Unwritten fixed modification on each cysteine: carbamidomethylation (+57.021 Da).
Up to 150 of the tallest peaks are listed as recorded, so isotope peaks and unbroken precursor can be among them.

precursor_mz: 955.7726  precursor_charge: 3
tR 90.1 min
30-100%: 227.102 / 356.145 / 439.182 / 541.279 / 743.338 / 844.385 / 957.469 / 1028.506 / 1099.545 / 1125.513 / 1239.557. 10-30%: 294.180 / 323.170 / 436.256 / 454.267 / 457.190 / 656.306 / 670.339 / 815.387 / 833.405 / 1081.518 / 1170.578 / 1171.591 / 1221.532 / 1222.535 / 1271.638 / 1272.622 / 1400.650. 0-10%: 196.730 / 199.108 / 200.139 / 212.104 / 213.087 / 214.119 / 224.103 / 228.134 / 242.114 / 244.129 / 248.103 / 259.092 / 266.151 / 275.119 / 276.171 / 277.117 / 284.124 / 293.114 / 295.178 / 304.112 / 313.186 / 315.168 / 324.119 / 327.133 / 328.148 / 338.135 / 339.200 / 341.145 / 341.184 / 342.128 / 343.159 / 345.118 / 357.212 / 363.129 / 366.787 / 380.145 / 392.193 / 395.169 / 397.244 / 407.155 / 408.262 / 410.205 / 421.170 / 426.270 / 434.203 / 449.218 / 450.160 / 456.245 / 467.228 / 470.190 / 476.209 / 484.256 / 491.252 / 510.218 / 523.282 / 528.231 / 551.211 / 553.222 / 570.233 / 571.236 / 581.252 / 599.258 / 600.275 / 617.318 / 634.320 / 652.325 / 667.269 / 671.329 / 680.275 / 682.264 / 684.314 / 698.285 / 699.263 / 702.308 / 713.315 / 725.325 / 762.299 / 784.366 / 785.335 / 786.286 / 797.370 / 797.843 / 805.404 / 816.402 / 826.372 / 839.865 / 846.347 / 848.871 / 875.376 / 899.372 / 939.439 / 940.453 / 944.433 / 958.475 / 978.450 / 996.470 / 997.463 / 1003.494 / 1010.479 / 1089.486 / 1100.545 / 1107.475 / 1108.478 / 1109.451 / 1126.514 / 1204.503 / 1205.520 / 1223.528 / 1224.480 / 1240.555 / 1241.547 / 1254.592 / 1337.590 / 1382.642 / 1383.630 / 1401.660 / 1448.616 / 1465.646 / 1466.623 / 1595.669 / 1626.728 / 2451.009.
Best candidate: GPSVLSEYYENPEETAAALTSDGW(kyn)FK (90%)
Molecular formula: C128H185N29O46
Precursor error: -2.4 ppm
Share of listed intensity explained: 76%
Protein's organism: Sordaria macrospora
Observed mass: 2864.296 Da
Fragment annotation:
| m/z | ion |
|---|---|
| 199.108 | internal PE-CO |
| 212.104 | internal NP |
| 214.119 | a3 |
| 224.103 | b3-H2O |
| 227.102 | internal PE |
| 242.114 | b3 |
| 244.129 | internal TAA |
| 248.103 | internal GW(kyn) |
| 259.092 | internal EE |
| 276.171 | y2-H2O |
| 293.114 | internal EY |
| 294.180 | y2 |
| 304.112 | internal TSD |
| 313.186 | a4 |
| 315.168 | internal TAAA |
| 323.170 | b4-H2O |
| 327.133 | internal YY |
| 338.135 | internal PEE-H2O |
| 341.145 | internal ENP |
| 341.184 | b4 |
| 356.145 | internal PEE |
| 357.212 | internal AALT |
| 363.129 | internal DGW(kyn) |
| 380.145 | internal SEY |
| 395.169 | internal GW(kyn)F |
| 397.244 | internal PSVL |
| 407.155 | internal YEN |
| 426.270 | a5 |
| 436.256 | b5-H2O |
| 450.160 | internal SDGW(kyn) |
| 454.267 | b5 |
| 457.190 | internal PEET |
| 467.228 | y3-NH3 |
| 470.190 | internal ENPE |
| 484.256 | y3 |
| 523.282 | b6-H2O |
| 528.231 | internal PEETA |
| 541.279 | y4 |
| 652.325 | b7-H2O |
| 656.306 | y5 |
| 670.339 | b7 |
| 725.325 | y6-H2O |
| 743.338 | y6 |
| 815.387 | b8-H2O |
| 826.372 | y7-H2O |
| 833.405 | b8 |
| 844.385 | y7 |
| 957.469 | y8 |
| 958.475 | y8 iso1 |
| 978.450 | b9-H2O |
| 996.470 | b9 |
| 1028.506 | y9 |
| 1089.486 | y19-H2O^2 |
| 1099.545 | y10 |
| 1100.545 | y10 iso1 |
| 1125.513 | b10 |
| 1126.514 | b10 iso1 |
| 1170.578 | y11 |
| 1171.591 | y11 iso1 |
| 1221.532 | b11-H2O |
| 1222.535 | b11-H2O iso1 |
| 1223.528 | b11-H2O iso2 |
| 1239.557 | b11 |
| 1240.555 | b11 iso1 |
| 1254.592 | y12-NH3 |
| 1271.638 | y12 |
| 1448.616 | b13-NH3 |
| 1465.646 | b13 |

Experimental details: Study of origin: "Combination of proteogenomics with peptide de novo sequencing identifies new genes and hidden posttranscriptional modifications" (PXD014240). The sample comes from Sordaria macrospora. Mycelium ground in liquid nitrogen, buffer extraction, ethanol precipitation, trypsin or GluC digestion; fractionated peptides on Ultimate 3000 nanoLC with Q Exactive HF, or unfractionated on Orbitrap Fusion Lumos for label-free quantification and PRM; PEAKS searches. The digesting enzyme was trypsin.